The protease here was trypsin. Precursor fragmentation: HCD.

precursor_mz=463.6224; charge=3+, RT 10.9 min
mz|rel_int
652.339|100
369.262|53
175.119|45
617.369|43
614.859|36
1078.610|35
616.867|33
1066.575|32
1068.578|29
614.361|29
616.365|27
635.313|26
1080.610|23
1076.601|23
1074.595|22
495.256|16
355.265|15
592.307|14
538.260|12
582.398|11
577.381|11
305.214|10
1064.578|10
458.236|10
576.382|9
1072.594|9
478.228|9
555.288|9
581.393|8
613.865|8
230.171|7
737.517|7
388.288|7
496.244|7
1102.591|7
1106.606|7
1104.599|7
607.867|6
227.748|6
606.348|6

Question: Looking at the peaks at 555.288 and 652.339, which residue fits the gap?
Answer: The gap comes to 97.051. The residue that fits is proline (P), residue mass 97.053.

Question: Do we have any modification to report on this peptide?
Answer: Yes. What should be reported: a TMTpro tag on the N-terminus and a TMTpro tag on K1.

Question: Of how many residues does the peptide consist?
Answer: 7 residues long.

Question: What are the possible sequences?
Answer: [TMTpro]-K[TMTpro]PPPGER
Estimated confidence: very strong, 98%
Alternative assignments: -

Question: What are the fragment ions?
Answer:
m/z 175.119: y1
m/z 305.214: intact tag
m/z 369.262: b1++
m/z 458.236: y4
m/z 478.228: int(PPPGE)
m/z 538.260: y5-NH3
m/z 555.288: y5
m/z 607.867: b6++
m/z 635.313: y6-NH3
m/z 652.339: y6
m/z 737.517: b1

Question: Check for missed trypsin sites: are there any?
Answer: None.

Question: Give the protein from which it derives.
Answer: Serine/arginine repetitive matrix protein 2 (SRRM2, Q9UQ35), residues 2667 to 2673.